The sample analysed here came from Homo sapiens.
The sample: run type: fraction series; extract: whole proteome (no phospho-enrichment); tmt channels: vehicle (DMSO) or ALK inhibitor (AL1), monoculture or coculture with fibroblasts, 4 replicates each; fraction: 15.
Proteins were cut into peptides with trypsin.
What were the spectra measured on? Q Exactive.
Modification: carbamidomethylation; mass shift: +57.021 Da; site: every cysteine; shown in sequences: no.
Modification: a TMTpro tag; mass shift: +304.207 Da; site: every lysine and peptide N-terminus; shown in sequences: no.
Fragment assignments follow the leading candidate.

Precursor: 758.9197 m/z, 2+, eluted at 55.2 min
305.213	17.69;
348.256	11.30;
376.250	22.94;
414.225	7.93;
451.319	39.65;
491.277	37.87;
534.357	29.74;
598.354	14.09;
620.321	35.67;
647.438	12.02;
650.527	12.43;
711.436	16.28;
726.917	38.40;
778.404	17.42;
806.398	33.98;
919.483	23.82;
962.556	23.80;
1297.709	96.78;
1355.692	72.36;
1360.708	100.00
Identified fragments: 451.319: y1, 726.917: precursor-CH4SO++, 491.277: b2, 620.321: b3, 806.398: b4, 534.357: y2-CH4SO, 919.483: b5, 962.556: y5-CH4SO, 376.250: b1, 305.213: cleaved tag, 778.404: a4, 711.436: y3, 598.354: y2, 647.438: y3-CH4SO, 348.256: a1
Potential peptides:
1. ADEWLM[+15.9949]K [near certain, 99%]
Modifications: oxidation on M6 | Chemical formula: C56[13C]14H111N11[15N]4O19S | Theoretical neutral mass: 1515.8252 Da